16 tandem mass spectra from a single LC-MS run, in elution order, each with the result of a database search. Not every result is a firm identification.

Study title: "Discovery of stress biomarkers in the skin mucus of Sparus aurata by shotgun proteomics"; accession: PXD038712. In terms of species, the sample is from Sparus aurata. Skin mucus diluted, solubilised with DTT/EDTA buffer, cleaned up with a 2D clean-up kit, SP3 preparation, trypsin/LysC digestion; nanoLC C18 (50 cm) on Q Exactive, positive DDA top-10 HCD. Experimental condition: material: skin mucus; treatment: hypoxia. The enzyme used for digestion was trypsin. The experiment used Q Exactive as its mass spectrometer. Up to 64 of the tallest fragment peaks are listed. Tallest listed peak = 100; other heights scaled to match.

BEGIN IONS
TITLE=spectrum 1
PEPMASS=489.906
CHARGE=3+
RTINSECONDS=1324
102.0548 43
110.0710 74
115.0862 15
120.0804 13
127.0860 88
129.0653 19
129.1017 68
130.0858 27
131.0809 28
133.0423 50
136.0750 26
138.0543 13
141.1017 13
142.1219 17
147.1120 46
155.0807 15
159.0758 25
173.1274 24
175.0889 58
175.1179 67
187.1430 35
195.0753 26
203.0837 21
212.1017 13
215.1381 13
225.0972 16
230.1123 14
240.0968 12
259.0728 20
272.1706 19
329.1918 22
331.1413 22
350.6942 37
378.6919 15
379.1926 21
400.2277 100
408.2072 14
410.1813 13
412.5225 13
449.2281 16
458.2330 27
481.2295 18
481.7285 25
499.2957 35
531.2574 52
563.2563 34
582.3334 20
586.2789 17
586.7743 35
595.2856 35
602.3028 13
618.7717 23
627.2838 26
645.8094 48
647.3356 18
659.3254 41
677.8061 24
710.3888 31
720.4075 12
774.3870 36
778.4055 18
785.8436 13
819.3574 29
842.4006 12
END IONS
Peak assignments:
175.12 y1+
272.17 y2+
350.69 y6++
408.21 y7++
481.73 y8++
563.26 y9++
627.28 y10++
677.81 y11++
215.14 b2+
531.26 y9-CH4SO++
595.29 y10-CH4SO++
618.77 y10-NH3++
645.81 y11-CH4SO++
187.14 a2+
136.08 imm(Y)
Match: LTQYM[+15.9949]DSQGRPR
ID confidence: confident
Modifications: oxidation on M5
Monoisotopic mass: 1466.6936 Da
Bond coverage: 8 of 11
Protein: calcium/calmodulin-dependent protein kinase (camk2g2, A0A671XRV2)
Further peaks fit a co-eluting peptide: AMQM[+15.9949]VPQR [z=2] - b2+ 203.08, b3+ 331.14, y3+ 400.23, y4+ 499.30, y6+ 774.39

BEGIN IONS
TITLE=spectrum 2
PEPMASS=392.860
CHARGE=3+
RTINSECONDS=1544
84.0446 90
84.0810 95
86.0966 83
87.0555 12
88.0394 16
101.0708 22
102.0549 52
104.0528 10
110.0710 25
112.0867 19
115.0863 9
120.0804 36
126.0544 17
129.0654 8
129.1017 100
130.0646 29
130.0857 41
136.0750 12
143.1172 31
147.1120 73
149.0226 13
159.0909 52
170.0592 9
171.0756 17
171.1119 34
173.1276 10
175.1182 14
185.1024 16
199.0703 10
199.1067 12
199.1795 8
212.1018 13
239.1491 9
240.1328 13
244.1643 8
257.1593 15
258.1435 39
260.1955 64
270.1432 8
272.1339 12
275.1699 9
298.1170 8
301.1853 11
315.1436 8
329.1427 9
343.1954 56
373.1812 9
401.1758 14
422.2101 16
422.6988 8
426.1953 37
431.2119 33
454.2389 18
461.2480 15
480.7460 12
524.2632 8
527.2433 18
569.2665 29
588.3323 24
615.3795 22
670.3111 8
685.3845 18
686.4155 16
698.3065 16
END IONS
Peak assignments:
147.11 y1+
275.17 y2+
461.25 y3+
431.21 y6++
480.75 y7++
524.26 y8++
129.10 y1-H2O+
130.09 y1-NH3+
257.16 y2-H2O+
258.14 y2-NH3+
422.21 y6-H2O++
422.70 y6-NH3++
199.07 b2-H2O+
454.24 b4-H2O+
569.27 b5-H2O+
698.31 b6-H2O+
102.05 a1+
401.18 RDE internal
84.04 imm(E-H2O)
84.08 imm(K-NH3)
88.04 imm(D)
101.07 imm(Q)
112.09 imm(R-NH3)
159.09 imm(W)
Match: ESVRDEWQK
ID confidence: confident
Modifications: none
Monoisotopic mass: 1175.5571 Da
Bond coverage: 6 of 8
Protein: Envoplakin a (evpla, A0A671YGU6)

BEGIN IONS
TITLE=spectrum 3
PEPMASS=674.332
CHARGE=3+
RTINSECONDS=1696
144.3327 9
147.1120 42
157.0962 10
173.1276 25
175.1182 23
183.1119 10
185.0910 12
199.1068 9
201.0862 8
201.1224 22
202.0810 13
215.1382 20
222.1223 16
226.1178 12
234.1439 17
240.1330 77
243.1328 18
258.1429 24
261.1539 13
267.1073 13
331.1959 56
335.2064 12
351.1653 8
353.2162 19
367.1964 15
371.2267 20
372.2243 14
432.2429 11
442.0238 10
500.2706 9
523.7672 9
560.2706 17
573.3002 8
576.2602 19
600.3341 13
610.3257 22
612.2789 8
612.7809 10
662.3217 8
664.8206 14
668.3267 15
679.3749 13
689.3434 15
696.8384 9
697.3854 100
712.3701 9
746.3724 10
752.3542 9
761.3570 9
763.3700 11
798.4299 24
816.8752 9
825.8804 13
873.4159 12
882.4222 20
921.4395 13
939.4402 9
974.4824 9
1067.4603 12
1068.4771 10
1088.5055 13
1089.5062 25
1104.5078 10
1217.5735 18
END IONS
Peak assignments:
147.11 y1+
234.14 y2+
331.20 y3+
432.24 y4+
600.33 y6+
697.39 y7+
798.43 y8+
696.84 y14++
761.36 y15++
825.88 y16++
882.42 y17++
258.14 b2+
371.23 b3+
500.27 b4+
612.28 b11++
157.10 y3-H2O++
679.37 y7-H2O+
523.77 y10-H2O++
752.35 y15-H2O++
816.88 y16-H2O++
873.42 y17-H2O++
240.13 b2-H2O+
353.22 b3-H2O+
939.44 b9-H2O+
1068.48 b10-H2O+
668.33 precursor-H2O+++
185.09 PS internal
199.11 TP internal
201.09 EA internal
215.14 LE-CO internal
243.13 LE internal
267.11 EH internal
367.20 TPPA internal
612.78 b11++ isotope
Match: EKLEEAAADEHTPPATPSK
ID confidence: confident
Modifications: none
Monoisotopic mass: 2019.9749 Da
Bond coverage: 11 of 18
Protein: Uncharacterized protein (LOC115573300, A0A671X5H1)

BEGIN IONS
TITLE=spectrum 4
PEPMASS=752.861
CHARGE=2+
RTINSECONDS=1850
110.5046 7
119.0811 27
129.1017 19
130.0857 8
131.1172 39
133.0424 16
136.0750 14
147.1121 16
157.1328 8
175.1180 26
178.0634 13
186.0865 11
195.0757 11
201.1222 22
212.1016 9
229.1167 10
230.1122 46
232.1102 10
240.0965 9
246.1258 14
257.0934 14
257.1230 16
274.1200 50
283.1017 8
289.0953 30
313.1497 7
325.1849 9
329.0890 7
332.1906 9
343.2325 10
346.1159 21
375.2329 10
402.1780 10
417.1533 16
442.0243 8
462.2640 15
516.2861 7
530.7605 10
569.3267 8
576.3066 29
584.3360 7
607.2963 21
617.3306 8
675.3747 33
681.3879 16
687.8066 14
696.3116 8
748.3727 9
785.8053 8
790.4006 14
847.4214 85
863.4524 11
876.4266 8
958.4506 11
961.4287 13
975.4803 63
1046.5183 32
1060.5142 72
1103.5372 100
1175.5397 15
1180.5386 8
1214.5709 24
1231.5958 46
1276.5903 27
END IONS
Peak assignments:
175.12 y1+
375.23 y3+
462.26 y4+
576.31 y5+
675.37 y6+
790.40 y7+
847.42 y8+
975.48 y9+
1046.52 y10+
1103.54 y11+
1231.60 y12+
696.31 y13++
274.12 b2+
402.18 b3+
958.45 y9-NH3+
1214.57 y12-NH3+
607.30 y12-H2O++
687.81 y13-NH3++
246.13 a2+
186.09 QG internal
201.12 SL internal
257.12 QGA internal
289.10 C[+57.0215]Q internal
346.12 C[+57.0215]QG internal
417.15 C[+57.0215]QGA internal
133.04 imm(C(cam))
Match: IC[+57.0215]QGAQGDVNSSLR
ID confidence: confident
Modifications: carbamidomethylation on C2
Monoisotopic mass: 1503.7100 Da
Bond coverage: 12 of 13
Protein: Torsin-1A-interacting protein 2-like (LOC115591428, A0A671V9B6)

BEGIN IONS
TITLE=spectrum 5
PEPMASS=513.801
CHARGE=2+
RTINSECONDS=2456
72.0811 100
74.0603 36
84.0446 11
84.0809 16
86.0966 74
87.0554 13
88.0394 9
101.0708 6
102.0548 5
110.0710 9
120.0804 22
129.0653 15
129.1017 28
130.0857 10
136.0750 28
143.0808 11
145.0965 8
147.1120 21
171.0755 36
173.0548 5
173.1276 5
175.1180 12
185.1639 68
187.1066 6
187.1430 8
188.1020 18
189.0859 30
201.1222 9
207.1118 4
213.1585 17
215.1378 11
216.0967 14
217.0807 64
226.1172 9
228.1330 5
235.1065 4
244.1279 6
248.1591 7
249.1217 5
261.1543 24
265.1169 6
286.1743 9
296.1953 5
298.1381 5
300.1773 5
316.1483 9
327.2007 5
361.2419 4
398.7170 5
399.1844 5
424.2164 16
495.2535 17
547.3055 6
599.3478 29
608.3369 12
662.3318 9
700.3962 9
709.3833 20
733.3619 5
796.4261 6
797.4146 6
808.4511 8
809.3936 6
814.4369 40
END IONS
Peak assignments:
175.12 y1+
599.35 y5+
300.18 y5++
700.40 y6+
814.44 y7+
213.16 b2+
327.20 b3+
796.43 y7-H2O+
797.41 y7-NH3+
398.72 y7-H2O++
185.16 a2+
72.08 imm(V)
74.06 imm(T)
84.04 imm(E-H2O)
86.10 imm(L/I)
87.06 imm(N)
102.05 imm(E)
Match: VINTPEVVR
ID confidence: confident
Modifications: none
Monoisotopic mass: 1025.5869 Da
Bond coverage: 4 of 8
Protein: EH-domain containing 4 (ehd4, A0A671V8X3)
Further peaks fit a co-eluting peptide: TDVTLAYNK [z=2] - y1+ 147.11, b2+ 217.08, y2+ 261.15, b3+ 316.15, y3+ 424.22, y4+ 495.25, y5+ 608.34, y6+ 709.38, y7+ 808.45

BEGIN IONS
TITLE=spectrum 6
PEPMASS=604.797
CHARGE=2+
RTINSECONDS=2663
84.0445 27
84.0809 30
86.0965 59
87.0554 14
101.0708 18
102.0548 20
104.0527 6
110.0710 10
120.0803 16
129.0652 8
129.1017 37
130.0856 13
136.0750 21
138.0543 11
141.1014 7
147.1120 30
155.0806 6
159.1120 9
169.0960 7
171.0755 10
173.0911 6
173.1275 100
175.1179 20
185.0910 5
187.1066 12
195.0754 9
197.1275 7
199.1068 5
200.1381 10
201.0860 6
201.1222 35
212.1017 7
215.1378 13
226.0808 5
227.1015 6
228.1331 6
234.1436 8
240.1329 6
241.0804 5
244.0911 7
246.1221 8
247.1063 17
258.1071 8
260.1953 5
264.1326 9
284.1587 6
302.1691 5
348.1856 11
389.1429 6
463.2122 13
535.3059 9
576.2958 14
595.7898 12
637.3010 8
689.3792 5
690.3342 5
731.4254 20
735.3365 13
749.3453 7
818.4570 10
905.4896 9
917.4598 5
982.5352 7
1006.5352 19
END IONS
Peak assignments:
147.11 y1+
234.14 y2+
348.19 y3+
463.21 y4+
576.30 y5+
689.38 y6+
917.46 y8+
129.10 y1-H2O+
130.09 y1-NH3+
389.14 b3-NH3+
101.07 a1+
264.13 a2+
595.79 precursor-H2O++
84.04 imm(Q-NH3)
84.08 imm(K-NH3)
86.10 imm(L/I)
87.06 imm(N)
136.08 imm(Y)
Match: QYNNLLDNSK
ID confidence: confident
Modifications: none
Monoisotopic mass: 1207.5833 Da
Bond coverage: 7 of 9
Protein: Envoplakin a (evpla, A0A671YGU6)

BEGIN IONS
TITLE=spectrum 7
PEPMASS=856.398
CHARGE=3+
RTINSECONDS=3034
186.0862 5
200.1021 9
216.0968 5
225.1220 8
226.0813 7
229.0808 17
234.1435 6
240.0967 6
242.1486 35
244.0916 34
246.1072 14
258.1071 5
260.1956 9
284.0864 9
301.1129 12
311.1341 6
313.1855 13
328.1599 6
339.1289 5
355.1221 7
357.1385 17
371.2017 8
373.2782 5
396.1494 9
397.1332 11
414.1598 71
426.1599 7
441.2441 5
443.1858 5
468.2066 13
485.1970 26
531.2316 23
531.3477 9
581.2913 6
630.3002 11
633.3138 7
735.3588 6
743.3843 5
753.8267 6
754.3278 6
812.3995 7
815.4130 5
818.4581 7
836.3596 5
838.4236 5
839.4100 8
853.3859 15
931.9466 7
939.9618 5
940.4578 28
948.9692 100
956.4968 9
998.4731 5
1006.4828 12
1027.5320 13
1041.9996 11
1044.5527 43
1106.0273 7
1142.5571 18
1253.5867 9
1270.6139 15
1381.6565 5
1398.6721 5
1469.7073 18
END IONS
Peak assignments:
260.20 y2+
373.28 y3+
531.35 y5+
818.46 y8+
1044.55 y10+
948.97 y18++
1006.48 y19++
1042.00 y20++
1106.03 y22++
229.08 b2+
357.14 b3+
414.16 b4+
485.20 b5+
1027.53 y10-NH3+
939.96 y18-H2O++
940.46 y18-NH3++
339.13 b3-H2O+
396.15 b4-H2O+
397.13 b4-NH3+
186.09 QG internal
200.10 GAA internal
216.10 DQ-CO internal
244.09 DQ internal
258.11 AAD internal
301.11 DQG internal
328.16 QGAA internal
Match: [+42.0106]-ADQGAADPGNNNNNKPEASEGTIIK
ID confidence: fairly confident
Modifications: acetylation on the N-terminus
Monoisotopic mass: 2566.1896 Da
Bond coverage: 11 of 24
Protein: Ubiquilin-4 (UBQLN4, A0A671V679)

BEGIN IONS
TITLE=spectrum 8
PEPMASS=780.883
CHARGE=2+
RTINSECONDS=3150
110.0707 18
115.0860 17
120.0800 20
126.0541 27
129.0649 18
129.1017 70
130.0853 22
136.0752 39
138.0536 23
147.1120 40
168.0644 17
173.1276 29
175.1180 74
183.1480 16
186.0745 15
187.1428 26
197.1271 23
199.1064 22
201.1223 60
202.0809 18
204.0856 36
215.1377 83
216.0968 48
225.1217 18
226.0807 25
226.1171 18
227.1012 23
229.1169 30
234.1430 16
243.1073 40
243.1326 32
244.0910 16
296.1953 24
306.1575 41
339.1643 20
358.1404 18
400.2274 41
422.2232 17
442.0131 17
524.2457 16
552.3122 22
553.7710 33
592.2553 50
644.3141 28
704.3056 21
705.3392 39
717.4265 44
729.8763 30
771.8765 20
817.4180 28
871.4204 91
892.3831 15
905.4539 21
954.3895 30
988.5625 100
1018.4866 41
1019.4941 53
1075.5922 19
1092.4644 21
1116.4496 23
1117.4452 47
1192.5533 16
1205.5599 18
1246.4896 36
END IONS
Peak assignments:
147.11 y1+
592.26 y5+
705.34 y6+
905.45 y8+
1019.49 y9+
243.13 b2+
129.10 y1-H2O+
130.09 y1-NH3+
225.12 b2-H2O+
339.16 b3-H2O+
524.25 b5-H2O+
215.14 a2+
771.88 precursor-H2O++
Match: EINNANSILSDENK
ID confidence: fairly confident
Modifications: none
Monoisotopic mass: 1559.7427 Da
Bond coverage: 6 of 13
Protein: DnaJ (Hsp40) homolog, subfamily C, member 5 gamma b (dnajc5gb, A0A671WBH6)

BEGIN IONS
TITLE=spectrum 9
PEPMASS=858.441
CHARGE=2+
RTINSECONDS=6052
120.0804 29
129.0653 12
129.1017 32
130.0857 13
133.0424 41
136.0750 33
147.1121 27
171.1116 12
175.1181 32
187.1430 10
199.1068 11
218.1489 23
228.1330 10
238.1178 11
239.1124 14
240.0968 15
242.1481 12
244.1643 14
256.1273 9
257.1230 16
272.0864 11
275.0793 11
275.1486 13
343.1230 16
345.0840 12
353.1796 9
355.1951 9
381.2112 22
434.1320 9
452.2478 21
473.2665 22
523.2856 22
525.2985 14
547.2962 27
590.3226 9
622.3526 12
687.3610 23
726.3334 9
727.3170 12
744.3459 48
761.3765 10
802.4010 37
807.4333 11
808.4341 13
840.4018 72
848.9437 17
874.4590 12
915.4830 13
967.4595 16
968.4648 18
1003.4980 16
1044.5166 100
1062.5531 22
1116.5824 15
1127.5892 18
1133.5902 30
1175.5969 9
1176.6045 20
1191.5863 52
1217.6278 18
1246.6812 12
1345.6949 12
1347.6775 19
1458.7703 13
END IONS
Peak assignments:
175.12 y1+
547.30 y4+
1044.52 y9+
1191.59 y10+
1347.68 y12+
171.11 b2+
525.30 b6+
238.12 GPT-H2O internal
256.13 GPT internal
355.20 PTGV internal
120.08 imm(F)
Match: LGPTGVFPSNAQPFQR
ID confidence: fairly confident
Modifications: none
Monoisotopic mass: 1714.8791 Da
Bond coverage: 6 of 15
Protein: WD repeat and FYVE domain containing 3 (WDFY3, A0A671XQI1)

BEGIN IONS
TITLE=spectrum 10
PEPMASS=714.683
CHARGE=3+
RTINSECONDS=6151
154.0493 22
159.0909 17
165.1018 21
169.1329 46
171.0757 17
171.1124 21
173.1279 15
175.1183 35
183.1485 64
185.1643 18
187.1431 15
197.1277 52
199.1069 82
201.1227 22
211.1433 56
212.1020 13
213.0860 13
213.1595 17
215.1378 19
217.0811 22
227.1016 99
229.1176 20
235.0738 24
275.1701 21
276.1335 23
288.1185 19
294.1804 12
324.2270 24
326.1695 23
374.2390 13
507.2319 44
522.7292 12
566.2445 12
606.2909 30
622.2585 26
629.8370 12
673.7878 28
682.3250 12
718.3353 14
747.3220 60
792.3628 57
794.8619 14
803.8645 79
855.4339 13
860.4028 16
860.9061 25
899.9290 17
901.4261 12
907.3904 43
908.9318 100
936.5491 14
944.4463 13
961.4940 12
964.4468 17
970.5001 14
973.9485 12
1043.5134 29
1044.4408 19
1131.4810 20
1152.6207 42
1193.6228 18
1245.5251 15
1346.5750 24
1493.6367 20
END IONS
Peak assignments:
175.12 y1+
507.23 y4+
622.26 y5+
792.36 y7+
907.39 y8+
1044.44 y9+
522.73 y9++
1131.48 y10+
566.24 y10++
1245.53 y11+
1346.58 y12+
673.79 y12++
1493.64 y13+
747.32 y13++
803.86 y14++
860.40 y15++
908.93 y16++
606.29 y16+++
197.13 b2+
326.17 b3+
794.86 y14-H2O++
899.93 y16-H2O++
964.45 y17-H2O++
169.13 a2+
171.11 GI internal
183.15 PI-CO internal
199.11 PE-CO internal
201.12 ID-CO internal
211.14 PI internal
227.10 PE internal
229.12 ID internal
324.23 PIL internal
374.24 ILF internal
860.91 y15++ isotope
Match: VPEPILFTNSHDGIDMNSR
ID confidence: confident
Modifications: none
Monoisotopic mass: 2141.0212 Da
Bond coverage: 14 of 18
Protein: Proteasome activator complex subunit 3 (PSME3, A0A671UN81)

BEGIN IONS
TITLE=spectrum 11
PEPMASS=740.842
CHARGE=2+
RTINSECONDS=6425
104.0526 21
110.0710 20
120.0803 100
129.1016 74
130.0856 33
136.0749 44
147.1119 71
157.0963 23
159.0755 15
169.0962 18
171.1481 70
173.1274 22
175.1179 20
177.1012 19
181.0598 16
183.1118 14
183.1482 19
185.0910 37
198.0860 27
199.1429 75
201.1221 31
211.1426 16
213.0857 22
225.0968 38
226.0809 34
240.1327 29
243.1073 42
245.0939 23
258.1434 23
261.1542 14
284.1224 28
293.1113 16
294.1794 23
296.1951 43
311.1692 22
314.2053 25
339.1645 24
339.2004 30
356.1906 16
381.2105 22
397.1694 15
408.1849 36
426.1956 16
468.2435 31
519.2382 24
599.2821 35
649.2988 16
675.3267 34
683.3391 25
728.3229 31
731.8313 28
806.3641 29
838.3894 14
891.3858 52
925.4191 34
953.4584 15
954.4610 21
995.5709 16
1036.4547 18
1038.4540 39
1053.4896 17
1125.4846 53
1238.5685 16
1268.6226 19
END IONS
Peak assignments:
147.11 y1+
294.18 y2+
381.21 y3+
468.24 y4+
599.28 y5+
728.32 y6+
891.39 y7+
1038.45 y8+
1125.48 y9+
1238.57 y10+
243.11 b2+
356.19 b3+
129.10 y1-H2O+
130.09 y1-NH3+
225.10 b2-H2O+
226.08 b2-NH3+
339.16 b3-NH3+
426.20 b4-NH3+
731.83 precursor-H2O++
173.13 LS-CO internal
183.11 LS-H2O internal
201.12 LS internal
293.11 YE internal
104.05 imm(M)
120.08 imm(F)
136.07 imm(Y)
Match: QNLSFYEMSSFK
ID confidence: confident
Modifications: none
Monoisotopic mass: 1479.6704 Da
Bond coverage: 10 of 11
Protein: Phosphoinositide phospholipase C (PLCD1, A0A671YCM3)

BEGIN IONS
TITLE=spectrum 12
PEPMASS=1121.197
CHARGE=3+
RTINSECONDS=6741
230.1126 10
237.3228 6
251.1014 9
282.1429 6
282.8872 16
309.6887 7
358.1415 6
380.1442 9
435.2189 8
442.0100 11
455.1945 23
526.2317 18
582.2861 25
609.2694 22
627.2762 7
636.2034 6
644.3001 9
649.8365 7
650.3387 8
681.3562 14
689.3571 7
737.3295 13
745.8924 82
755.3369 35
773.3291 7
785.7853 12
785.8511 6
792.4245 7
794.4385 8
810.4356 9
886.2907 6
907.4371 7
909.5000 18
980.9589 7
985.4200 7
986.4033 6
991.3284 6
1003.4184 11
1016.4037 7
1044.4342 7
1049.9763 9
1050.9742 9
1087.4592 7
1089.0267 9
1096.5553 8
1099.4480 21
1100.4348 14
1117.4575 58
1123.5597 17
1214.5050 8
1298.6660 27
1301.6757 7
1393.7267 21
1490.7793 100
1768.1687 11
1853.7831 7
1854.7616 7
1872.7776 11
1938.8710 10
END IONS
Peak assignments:
435.22 y4+
582.29 y5+
681.36 y6+
794.44 y7+
1096.56 y10+
1393.73 y13+
1490.78 y14+
745.89 y14++
773.33 b8+
1003.42 b10+
1117.46 b11+
1214.51 b12+
1099.45 b11-H2O+
1100.43 b11-NH3+
1853.78 b18-H2O+
1854.76 b18-NH3+
230.11 TQ internal
282.14 PPS internal
358.14 PME internal
455.19 PPME internal
526.23 PPMEA internal
627.28 PPMEAT internal
Match: TPPSSSSETENPPMEATQPPSLSQSLVFSNSK
ID confidence: fairly confident
Modifications: none
Monoisotopic mass: 3360.5667 Da
Bond coverage: 11 of 31
Protein: Ubiquitin associated protein 2-like (UBAP2L, A0A671VQJ6)

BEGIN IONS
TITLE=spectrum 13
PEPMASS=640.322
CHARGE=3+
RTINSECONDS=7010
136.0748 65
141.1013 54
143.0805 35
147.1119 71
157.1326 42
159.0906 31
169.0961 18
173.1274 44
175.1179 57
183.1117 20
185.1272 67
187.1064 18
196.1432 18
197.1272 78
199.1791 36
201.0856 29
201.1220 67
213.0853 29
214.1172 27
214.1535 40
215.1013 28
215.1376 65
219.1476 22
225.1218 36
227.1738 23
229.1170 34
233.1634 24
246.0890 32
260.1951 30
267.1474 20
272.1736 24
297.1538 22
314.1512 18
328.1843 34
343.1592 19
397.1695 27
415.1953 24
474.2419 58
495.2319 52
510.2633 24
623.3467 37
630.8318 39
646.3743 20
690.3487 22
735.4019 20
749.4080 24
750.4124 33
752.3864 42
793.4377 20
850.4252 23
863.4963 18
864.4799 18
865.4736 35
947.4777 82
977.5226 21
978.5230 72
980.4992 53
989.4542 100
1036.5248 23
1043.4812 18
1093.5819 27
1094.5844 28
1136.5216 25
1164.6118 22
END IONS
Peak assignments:
175.12 y1+
989.45 y8+
495.23 y8++
1136.52 y9+
143.08 b2+
214.12 b3+
343.16 b4+
136.07 imm(Y)
Match: AAAEIDVLFPGYTHMQR
ID confidence: fairly confident
Modifications: none
Monoisotopic mass: 1917.9407 Da
Bond coverage: 6 of 16
Protein: Argininosuccinate lyase (ASL, A0A671W5Y1)

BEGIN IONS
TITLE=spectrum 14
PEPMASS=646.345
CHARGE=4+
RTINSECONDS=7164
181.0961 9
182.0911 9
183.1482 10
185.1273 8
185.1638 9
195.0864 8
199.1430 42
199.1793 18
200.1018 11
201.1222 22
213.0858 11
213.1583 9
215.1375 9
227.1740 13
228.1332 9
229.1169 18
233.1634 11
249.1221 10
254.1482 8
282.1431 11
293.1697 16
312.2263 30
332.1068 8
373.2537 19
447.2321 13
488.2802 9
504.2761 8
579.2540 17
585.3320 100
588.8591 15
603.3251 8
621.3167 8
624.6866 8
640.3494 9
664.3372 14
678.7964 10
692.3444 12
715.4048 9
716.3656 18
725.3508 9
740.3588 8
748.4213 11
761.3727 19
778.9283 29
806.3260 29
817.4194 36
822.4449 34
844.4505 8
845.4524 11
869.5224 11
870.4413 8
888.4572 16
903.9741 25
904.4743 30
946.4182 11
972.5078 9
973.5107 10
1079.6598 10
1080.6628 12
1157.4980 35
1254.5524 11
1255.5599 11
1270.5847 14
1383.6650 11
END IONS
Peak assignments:
373.25 y3+
488.28 y4+
585.33 y5+
293.17 y5++
716.37 y6+
817.42 y7+
888.46 y8+
199.14 b2+
312.23 b3+
870.44 y8-H2O+
332.11 SED internal
725.35 PDRQEV internal
Match: VVILPDRQEVTSEDLATMPDVVR
ID confidence: fairly confident
Modifications: none
Monoisotopic mass: 2581.3422 Da
Bond coverage: 8 of 22
Protein: Ubiquitin carboxyl-terminal hydrolase (USP5, A0A671YHY2)
Further peaks fit a co-eluting peptide: GHVDALAPTVQELANLER [z=3] - b2+ 195.09, b7+ 664.34, y6+ 715.40, y7+ 844.45, y8+ 972.51

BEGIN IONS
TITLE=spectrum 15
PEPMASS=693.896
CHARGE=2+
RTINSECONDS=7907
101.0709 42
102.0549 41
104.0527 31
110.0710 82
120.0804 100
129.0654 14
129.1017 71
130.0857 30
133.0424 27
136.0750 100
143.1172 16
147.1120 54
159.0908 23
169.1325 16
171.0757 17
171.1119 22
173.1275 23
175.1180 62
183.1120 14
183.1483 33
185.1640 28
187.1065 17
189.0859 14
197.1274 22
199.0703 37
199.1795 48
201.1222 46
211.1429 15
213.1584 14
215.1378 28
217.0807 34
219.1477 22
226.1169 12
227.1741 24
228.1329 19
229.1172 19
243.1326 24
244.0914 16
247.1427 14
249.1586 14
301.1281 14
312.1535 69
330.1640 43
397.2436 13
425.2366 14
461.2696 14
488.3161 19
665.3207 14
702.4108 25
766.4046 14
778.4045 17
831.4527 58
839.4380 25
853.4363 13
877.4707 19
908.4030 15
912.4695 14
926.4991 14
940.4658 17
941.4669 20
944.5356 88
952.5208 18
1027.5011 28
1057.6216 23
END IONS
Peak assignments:
147.11 y1+
461.27 y4+
702.41 y6+
831.45 y7+
944.54 y8+
1057.62 y9+
217.08 b2+
330.16 b3+
129.10 y1-H2O+
130.09 y1-NH3+
199.07 b2-H2O+
312.15 b3-H2O+
425.24 b4-H2O+
102.05 a1+
189.09 a2+
101.07 imm(Q)
Match: ESLIIELQNSIK
ID confidence: confident
Modifications: none
Monoisotopic mass: 1385.7766 Da
Bond coverage: 7 of 11
Protein: Envoplakin-like (LOC115575925, A0A671TZM8)

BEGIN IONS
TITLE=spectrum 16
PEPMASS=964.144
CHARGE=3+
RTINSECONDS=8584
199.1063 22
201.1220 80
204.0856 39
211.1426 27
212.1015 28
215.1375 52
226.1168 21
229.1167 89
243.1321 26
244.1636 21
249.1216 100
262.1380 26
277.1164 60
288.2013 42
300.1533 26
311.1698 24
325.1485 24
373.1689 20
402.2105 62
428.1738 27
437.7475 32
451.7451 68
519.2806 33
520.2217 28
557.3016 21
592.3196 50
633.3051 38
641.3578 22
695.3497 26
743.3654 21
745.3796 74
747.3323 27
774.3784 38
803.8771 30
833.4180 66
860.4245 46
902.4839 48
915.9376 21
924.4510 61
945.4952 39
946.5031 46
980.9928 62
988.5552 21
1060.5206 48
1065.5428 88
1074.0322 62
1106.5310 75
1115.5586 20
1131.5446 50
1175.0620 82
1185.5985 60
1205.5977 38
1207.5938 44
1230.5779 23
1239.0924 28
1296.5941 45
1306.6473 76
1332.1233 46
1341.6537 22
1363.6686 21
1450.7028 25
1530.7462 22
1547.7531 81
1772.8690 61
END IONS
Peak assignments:
745.38 y7+
945.50 y9+
1060.52 y10+
1207.59 y11+
1185.60 b11+
915.94 b17++
1239.09 y23-H2O++
946.50 y9+ isotope
Match: LGQPGHYTLFAPTNDAFDSLGGDVLER
ID confidence: tentative